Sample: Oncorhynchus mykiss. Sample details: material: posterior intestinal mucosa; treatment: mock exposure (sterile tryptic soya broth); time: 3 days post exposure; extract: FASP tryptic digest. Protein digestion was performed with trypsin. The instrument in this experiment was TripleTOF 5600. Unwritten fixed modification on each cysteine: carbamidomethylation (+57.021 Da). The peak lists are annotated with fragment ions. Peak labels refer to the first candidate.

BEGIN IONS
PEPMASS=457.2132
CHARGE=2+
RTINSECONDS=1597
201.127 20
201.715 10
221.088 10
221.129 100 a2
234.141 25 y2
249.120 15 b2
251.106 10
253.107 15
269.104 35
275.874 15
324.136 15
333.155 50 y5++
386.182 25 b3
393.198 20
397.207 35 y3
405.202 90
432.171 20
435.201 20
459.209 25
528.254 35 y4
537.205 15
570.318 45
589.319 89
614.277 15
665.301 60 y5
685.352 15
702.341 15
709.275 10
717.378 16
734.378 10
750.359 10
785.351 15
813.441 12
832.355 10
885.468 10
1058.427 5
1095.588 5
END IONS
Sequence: TFHMYSK 90%
Chemical formula: C42H60N10O11S | Calculated mass: 912.4164 Da | Intensity explained: 36% | Backbone bonds with an ion: 4 of 6 | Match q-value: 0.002 | Neutral mass: 912.412 Da | Residues the ladder does not order: T1-F2, S6-K7